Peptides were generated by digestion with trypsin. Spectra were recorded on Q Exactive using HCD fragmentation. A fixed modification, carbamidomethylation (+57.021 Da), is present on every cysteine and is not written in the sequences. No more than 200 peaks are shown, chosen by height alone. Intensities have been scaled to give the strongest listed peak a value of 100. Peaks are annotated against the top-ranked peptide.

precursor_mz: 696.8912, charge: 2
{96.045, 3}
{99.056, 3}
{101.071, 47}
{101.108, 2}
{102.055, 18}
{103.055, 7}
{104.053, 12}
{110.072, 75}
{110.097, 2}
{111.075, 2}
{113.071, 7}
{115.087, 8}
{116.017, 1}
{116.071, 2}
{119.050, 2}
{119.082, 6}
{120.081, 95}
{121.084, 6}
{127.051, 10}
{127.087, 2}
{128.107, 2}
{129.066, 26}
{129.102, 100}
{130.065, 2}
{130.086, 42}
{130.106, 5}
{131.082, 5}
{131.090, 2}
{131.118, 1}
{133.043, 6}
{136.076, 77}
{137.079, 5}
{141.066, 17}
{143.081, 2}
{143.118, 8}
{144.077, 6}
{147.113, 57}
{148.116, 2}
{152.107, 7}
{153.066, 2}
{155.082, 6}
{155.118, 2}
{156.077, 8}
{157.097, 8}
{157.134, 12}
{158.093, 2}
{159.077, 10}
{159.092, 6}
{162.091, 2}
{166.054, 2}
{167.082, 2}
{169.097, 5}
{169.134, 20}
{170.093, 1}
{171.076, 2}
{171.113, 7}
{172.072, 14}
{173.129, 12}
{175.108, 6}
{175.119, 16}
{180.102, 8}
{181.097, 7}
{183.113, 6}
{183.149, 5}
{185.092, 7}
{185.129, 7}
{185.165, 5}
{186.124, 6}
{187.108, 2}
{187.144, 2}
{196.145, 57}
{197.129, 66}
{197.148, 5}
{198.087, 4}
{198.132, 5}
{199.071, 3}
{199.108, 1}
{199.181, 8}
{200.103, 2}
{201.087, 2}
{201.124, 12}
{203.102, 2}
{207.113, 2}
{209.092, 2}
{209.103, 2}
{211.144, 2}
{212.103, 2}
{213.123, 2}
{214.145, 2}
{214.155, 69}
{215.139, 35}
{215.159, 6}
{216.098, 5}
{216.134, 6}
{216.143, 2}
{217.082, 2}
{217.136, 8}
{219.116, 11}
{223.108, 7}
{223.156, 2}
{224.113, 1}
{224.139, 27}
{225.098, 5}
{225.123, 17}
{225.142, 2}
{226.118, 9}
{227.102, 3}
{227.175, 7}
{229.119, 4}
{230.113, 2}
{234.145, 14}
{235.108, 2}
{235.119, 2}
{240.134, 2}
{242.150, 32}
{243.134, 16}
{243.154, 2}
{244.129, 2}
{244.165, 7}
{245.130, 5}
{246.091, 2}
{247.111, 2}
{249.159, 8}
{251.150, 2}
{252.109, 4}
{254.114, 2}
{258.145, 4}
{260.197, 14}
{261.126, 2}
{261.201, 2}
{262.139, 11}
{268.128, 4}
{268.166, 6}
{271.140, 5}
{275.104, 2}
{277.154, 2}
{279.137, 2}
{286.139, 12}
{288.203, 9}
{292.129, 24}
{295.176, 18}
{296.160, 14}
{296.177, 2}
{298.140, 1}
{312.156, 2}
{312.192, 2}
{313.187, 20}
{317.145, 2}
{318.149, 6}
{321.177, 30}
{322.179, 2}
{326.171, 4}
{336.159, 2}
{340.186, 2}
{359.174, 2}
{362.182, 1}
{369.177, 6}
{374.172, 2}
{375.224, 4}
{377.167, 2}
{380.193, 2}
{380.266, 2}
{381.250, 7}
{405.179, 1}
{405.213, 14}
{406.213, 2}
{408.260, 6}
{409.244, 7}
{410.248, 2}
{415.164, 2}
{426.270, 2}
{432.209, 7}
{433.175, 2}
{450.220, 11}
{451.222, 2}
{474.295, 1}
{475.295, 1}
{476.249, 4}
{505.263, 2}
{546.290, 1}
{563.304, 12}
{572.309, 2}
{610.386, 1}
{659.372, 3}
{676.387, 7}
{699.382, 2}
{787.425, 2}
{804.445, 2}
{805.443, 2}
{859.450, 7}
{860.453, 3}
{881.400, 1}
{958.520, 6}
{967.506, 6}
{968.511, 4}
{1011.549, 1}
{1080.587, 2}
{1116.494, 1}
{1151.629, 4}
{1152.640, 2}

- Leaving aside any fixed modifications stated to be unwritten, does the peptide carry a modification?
  No, there is none to report.

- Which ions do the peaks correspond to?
  147.11 = y1 +K | 234.15 = y2 +S | 321.18 = y3 +S | 450.22 = y4 +E | 563.30 = y5 +L | 676.39 = y6 +I | 804.45 = y7 +Q | 967.51 = y8 +Y | 1080.59 = y9 +L | 1151.63 = y10 +A | 242.15 = b2 +QL | 313.19 = b3 +A | 426.27 = b4 +L | 129.10 = y1-H2O | 130.09 = y1-NH3 | 216.13 = y2-H2O | 432.21 = y4-H2O | 787.43 = y7-NH3 | 224.14 = b2-H2O | 225.12 = b2-NH3 | 295.18 = b3-H2O | 296.16 = b3-NH3 | 408.26 = b4-H2O | 409.24 = b4-NH3 | 572.31 = b5-NH3 | 699.38 = b6-H2O | 101.07 = a1 | 214.16 = a2 | 405.21 = int(LYQ) | 476.25 = int(ALYQ) | 101.11 = imm K | 102.06 = imm E | 136.08 = imm Y | 130.11 = y1-H2O isotope | 131.09 = y1-NH3 isotope | 137.08 = imm Y isotope | 148.12 = y1 isotope | 215.16 = a2 isotope | 225.14 = b2-H2O isotope | 243.15 = b2 isotope | 296.18 = b3-H2O isotope | 322.18 = y3 isotope | 406.21 = int(LYQ) isotope | 410.25 = b4-NH3 isotope | 451.22 = y4 isotope | 805.44 = y7 isotope | 968.51 = y8 isotope | 1152.64 = y10 isotope

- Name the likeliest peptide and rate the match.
  QLALYQILESSK - 0.99

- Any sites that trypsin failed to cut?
  It has none.

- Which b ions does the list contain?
  b2, b3 and b4.